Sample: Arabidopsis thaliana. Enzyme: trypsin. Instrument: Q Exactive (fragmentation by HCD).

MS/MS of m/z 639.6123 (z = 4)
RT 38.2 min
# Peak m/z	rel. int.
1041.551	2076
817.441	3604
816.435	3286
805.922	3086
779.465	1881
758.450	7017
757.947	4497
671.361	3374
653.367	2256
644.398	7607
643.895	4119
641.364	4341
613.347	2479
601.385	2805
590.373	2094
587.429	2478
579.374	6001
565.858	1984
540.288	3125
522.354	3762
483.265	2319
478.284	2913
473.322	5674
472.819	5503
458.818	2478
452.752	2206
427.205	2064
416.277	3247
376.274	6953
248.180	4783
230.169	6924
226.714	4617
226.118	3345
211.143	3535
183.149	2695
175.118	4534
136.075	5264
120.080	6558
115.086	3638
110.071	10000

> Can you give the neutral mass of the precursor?
Mass (neutral) 2554.420 Da, computed as (m/z − 1.00728) × 4.

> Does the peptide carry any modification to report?
Yes (a TMT 6/10/11-plex tag on the N-terminus and a TMT 6/10/11-plex tag on K1).

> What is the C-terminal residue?
The residue is arginine (R).

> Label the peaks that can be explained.
y1 +R 175.118, y3 +HD 427.205, y4 +L 540.288, y5 +L 653.367, y6 +Y 816.435, y8 +PQ 1041.551, b1 +(+229.16)-K(+229.16) 587.429, b3++ +PF 416.277, b4++ +L 472.819, b5++ +V 522.354, b6++ +N 579.374, b7++ +E 643.895, b9++ +LD 757.947, internal PQ 226.118, Imm-H 110.071, Imm-F 120.080, Imm-Y 136.075, whole tag 230.169, b4++ iso1 473.322, b9++ iso1 758.450

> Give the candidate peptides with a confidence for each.
1) (+229.16)-K(+229.16)PFLVNELDPQYLLHDR, probability 0.99

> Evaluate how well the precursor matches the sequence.
The expected m/z is 639.6151, making the error -4.4 ppm.